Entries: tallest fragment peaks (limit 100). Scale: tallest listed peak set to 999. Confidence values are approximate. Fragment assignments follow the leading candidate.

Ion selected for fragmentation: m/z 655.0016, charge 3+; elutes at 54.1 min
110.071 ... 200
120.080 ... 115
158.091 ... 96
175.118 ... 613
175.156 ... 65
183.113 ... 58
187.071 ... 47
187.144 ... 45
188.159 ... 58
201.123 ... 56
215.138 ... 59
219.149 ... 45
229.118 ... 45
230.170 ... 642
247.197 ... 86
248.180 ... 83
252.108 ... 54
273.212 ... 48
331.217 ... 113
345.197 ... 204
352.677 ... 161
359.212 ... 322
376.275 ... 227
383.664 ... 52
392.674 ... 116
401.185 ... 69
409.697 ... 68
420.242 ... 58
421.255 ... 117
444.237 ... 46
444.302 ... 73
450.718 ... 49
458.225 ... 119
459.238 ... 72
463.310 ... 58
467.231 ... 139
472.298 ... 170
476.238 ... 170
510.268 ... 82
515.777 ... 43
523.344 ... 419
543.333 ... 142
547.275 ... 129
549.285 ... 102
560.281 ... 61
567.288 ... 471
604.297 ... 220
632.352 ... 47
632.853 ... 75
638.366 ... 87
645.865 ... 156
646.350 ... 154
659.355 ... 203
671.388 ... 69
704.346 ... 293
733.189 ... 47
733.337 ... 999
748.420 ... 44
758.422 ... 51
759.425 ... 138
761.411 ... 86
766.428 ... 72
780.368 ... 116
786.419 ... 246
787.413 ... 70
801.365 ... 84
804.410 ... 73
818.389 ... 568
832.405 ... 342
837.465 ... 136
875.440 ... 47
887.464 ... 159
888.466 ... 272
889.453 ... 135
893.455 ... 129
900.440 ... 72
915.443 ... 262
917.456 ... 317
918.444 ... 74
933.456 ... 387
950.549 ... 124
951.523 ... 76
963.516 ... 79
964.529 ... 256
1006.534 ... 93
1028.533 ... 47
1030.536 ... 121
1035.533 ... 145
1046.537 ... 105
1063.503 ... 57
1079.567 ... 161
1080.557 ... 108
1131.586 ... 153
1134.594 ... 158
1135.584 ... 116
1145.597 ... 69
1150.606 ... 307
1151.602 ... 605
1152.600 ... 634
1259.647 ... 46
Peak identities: 110.071 Imm-H, 120.080 Imm-F, 158.091 y1-NH3, 175.118 y1, 183.113 internal-VT-H2O, 187.071 internal-DA, 187.144 internal-TL-CO, 201.123 internal-VT, 215.138 internal-TL, 229.118 internal-EV, 230.170 tag ion, 252.108 internal-NH, 352.677 y6 2+, 401.185 y7-NH3 2+, 409.697 y7 2+, 450.718 y8-NH3 2+, 458.225 b2-H2O, 459.238 y8 2+, 476.238 b2, 510.268 y4, 515.777 y9 2+, 547.275 b3, 567.288 y5, 604.297 b4, 704.346 y6, 733.337 b5, 801.365 y7-NH3, 804.410 a6, 818.389 y7, 832.405 b6, 900.440 y8-NH3, 915.443 b7-H2O, 917.456 y8, 933.456 b7, 1028.533 b8-H2O, 1030.536 y9, 1046.537 b8, 1131.586 y10, 1145.597 b9, 1259.647 b10
Sequence: [TMT6plex]-MDAGEVTLVNHGSTFR [98%]
Formula: C81[13C]4H136N23[15N]O27S
Share of listed intensity explained: 48%
Bonds covered: 12 of 15
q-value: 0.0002
Protein: Sentrin-specific protease 1 (Senp1, P59110)
Neutral mass: 1961.983 Da
Order taken from the database: M1-D2, S13-F15

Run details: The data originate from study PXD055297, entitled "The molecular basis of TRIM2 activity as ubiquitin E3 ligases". The study covers Homo sapiens and Mus musculus. The sample: method: TMT isobaric labelling, high pH reversed-phase fractionation, nanoLC-MS/MS DDA; fraction: fraction 10. The enzyme used for digestion was trypsin. Dissociation method: HCD.